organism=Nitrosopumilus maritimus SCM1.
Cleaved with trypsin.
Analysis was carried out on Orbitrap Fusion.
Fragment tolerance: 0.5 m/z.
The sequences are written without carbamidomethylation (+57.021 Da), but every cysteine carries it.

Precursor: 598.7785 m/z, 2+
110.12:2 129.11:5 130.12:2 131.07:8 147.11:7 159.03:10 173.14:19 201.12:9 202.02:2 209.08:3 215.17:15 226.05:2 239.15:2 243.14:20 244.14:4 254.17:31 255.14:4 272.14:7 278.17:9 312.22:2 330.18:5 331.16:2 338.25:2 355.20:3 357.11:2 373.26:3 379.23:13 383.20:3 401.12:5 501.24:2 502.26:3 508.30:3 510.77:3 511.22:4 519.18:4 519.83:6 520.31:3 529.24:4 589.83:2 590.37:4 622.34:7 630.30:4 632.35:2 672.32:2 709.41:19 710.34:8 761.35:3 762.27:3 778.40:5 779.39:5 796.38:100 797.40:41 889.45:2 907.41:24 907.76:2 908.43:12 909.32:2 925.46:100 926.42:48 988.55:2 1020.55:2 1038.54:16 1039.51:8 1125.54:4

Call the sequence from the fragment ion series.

For precursor m/z 598.7785 and charge 2+: neutral mass 1195.542 Da.

The y-ion series, read from the C-terminus, with a start of 19.018 (water plus a proton):
y1 147.11: +128.09 = K/Q
y2 278.17: +131.06 = M
y3 379.23: +101.06 = T
y4 508.30: +129.07 = E
y5 622.34: +114.04 = N
y6 709.41: +87.07 = S
y7 796.38: +86.97 = S
y8 925.46: +129.08 = E
y9 1038.54: +113.08 = L/I
y10 1125.54: +87.00 = S
MH+ - last y ion: 71.01 = A

b series (read from the N-terminus; start 1.007, a proton):
b2 159.03: +158.02 = a gap that could be A + S, or G + T
b3 272.14: +113.11 = L/I
b4 401.12: +128.98 = E

Match: ASIESSNETMK, calculated mass 1195.539 Da. Telling L from I or K from Q takes more than these masses.

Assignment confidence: 99%
Labelled peaks: 147.11 y1 | 278.17 y2 | 379.23 y3 | 508.30 y4 | 622.34 y5 | 709.41 y6 | 355.20 y6++ | 796.38 y7 | 925.46 y8 | 1038.54 y9 | 519.83 y9++ | 1125.54 y10 | 159.03 b2 | 272.14 b3 | 401.12 b4 | 129.11 y1-H2O | 778.40 y7-H2O | 907.41 y8-H2O | 1020.55 y9-H2O | 254.17 b3-H2O | 383.20 b4-H2O | 672.32 b7-NH3 | 131.07 a2 | 373.26 a4 | 589.83 prec-H2O++ | 710.34 y6 13C | 797.40 y7 13C | 926.42 y8 13C | 1039.51 y9 13C